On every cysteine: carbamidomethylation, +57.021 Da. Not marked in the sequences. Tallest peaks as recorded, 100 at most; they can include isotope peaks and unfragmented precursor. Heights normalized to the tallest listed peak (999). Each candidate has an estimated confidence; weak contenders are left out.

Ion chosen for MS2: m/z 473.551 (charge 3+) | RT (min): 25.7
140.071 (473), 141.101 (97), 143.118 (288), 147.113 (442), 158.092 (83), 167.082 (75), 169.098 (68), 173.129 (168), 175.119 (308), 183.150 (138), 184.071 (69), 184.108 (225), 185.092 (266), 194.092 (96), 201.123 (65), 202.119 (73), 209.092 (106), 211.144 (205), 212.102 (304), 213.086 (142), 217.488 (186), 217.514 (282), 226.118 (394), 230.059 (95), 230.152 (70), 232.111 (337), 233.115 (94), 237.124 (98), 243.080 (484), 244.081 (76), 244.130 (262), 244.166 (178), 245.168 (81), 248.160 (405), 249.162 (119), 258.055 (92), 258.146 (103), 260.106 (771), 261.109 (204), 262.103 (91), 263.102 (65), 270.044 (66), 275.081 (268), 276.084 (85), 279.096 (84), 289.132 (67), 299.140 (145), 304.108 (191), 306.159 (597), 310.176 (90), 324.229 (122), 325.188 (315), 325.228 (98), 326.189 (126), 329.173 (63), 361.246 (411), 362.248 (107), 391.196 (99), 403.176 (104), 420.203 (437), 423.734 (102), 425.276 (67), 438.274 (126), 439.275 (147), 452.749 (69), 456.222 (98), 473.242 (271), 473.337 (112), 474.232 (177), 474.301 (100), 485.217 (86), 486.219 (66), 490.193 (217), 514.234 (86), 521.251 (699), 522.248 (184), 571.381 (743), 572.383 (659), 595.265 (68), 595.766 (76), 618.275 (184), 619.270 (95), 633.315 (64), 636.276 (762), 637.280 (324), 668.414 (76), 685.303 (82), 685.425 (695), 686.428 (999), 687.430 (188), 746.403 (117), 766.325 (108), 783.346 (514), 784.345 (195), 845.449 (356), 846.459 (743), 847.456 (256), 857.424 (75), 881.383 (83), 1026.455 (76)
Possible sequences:
* QTYDKFDTNMR - high, 99%
PTMs: none
Identified fragments:
175.119 y1
306.159 y2
420.203 y3
521.251 y4
636.276 y5
783.346 y6
456.222 y7 2+
1026.455 y8
595.265 y9 2+
158.092 y1-NH3
289.132 y2-NH3
403.176 y3-NH3
618.275 y5-H2O
766.325 y6-NH3
212.102 b2-H2O
213.086 b2-NH3
490.193 b4-H2O
619.270 b5-NH3
202.119 a2
391.196 DKF internal
595.766 y9 2+ iso1
637.280 y5 iso1
784.345 y6 iso1
Likely interfering peptide: VCNPIITK (2+), giving y1 147.113, y2 248.160, b2 260.106, y3 361.246, y5 571.381, y6 685.425, y7 845.449

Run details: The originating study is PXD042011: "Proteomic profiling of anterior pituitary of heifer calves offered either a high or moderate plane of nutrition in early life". Source organism: Bos taurus. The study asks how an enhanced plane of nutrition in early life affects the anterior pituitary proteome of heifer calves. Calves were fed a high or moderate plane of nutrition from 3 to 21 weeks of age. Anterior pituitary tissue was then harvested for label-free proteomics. Sample conditions: material: anterior pituitary; time: 21 weeks of age. Digestion: trypsin. Instrument: Q Exactive HF; fragmentation: HCD.